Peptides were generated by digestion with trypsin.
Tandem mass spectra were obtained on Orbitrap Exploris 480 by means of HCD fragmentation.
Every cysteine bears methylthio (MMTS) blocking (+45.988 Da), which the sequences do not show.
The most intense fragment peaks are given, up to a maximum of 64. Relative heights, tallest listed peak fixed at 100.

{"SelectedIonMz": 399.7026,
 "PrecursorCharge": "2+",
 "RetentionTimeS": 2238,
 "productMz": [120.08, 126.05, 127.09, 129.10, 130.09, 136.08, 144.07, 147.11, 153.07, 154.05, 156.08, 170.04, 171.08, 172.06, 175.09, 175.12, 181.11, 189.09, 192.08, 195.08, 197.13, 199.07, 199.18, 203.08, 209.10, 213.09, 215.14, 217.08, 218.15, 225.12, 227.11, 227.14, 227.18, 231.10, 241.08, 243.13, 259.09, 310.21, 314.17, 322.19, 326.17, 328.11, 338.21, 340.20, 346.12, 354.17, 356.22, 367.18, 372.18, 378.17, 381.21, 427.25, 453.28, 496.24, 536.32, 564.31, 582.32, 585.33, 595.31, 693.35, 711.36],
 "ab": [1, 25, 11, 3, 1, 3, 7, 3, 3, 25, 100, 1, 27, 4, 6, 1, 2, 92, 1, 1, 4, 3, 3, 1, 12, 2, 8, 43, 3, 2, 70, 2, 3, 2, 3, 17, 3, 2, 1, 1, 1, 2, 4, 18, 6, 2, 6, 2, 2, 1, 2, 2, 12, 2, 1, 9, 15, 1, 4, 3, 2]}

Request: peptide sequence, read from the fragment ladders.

A neutral mass of 797.391 Da follows from the precursor at m/z 399.7026 with charge 2+.

Starting from water plus a proton (19.018), the y series reads from the C-terminus:
y1 156.08: +137.06 = H
y2 227.11: +71.03 = A
y3 340.20: +113.09 = L/I
y4 453.28: +113.08 = L/I
y5 582.32: +129.04 = E
y6 711.36: +129.04 = E
Mass difference, last y ion to MH+: 87.04 = S

Starting from a proton (1.007), the b series reads from the N-terminus:
b2 217.08: +216.07 = tentatively D + T, or E + S, order unknown
b3 346.12: +129.04 = E

matched_peptide = SEELIAH; calculated_mass = 797.392 Da. Telling L from I takes more than these masses.

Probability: 0.99
Peak identities: 156.08: y1 | 189.09: a2 | 199.07: b2-H2O | 199.18: internal-LI-CO | 209.10: y2-H2O | 215.14: internal-EL-CO | 217.08: b2 | 225.12: internal-EL-H2O | 227.11: y2 | 227.14: y4(2+) | 227.18: internal-LI | 231.10: internal-EE-CO | 241.08: internal-EE-H2O | 243.13: internal-EL | 259.09: internal-EE | 322.19: y3-H2O | 328.11: b3-H2O | 338.21: internal-ELI-H2O | 340.20: y3 | 346.12: b3 | 354.17: internal-EEL-H2O | 356.22: internal-ELI | 372.18: internal-EEL | 427.25: internal-ELIA | 453.28: y4 | 564.31: y5-H2O | 582.32: y5 | 693.35: y6-H2O | 711.36: y6